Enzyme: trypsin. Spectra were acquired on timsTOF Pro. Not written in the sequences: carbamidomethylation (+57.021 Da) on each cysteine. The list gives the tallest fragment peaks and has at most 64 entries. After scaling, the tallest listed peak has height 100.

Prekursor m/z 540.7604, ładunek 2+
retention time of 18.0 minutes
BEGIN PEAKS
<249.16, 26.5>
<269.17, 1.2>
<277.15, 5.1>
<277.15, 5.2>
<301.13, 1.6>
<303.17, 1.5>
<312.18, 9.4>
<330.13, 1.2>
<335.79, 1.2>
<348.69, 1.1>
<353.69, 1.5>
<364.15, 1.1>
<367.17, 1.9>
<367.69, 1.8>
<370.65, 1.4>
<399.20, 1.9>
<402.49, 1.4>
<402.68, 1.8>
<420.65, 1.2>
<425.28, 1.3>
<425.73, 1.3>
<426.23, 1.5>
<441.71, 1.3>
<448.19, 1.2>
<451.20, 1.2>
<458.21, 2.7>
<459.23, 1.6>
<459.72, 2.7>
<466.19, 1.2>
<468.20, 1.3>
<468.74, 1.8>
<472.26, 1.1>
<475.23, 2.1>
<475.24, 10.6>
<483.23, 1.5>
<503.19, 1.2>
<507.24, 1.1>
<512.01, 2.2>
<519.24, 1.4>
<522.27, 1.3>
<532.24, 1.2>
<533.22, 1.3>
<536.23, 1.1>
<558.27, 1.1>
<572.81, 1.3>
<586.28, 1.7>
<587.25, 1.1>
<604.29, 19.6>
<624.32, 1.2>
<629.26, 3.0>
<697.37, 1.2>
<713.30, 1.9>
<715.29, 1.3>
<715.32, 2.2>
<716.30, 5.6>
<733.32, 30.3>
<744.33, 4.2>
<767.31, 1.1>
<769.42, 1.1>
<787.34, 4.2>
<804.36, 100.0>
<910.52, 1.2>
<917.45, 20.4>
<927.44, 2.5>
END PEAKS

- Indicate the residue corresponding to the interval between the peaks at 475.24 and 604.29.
  The residue mass of glutamate (E) is 129.04, which matches the gap of 129.05.

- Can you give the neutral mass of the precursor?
  First m/z − 1.00728, then × 2: 1079.506 Da.

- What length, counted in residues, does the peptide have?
  The peptide has 8 residues.

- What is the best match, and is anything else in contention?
  YLAEEYHR - very strong

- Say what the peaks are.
  312.18 = y2, 475.24 = y3, 604.29 = y4, 733.32 = y5, 367.17 = y5^2, 804.36 = y6, 402.68 = y6^2, 917.45 = y7, 459.23 = y7^2, 277.15 = b2, 458.21 = y3-17, 586.28 = y4-18, 587.25 = y4-17, 715.32 = y5-18, 716.30 = y5-17, 787.34 = y6-17, 249.16 = a2, 532.24 = p-17^2, 301.13 = int. YH, 330.13 = int. AEE

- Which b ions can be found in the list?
  b2.

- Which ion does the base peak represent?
  Ion y6 is the peak at m/z 804.36: the last 6 residues (AEEYHR), charge 1+.

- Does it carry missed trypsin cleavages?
  No site was missed.

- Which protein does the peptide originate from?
  Peptide methionine sulfoxide reductase MsrA 2 (msrA2, Q9A9E9), residues 160 to 167.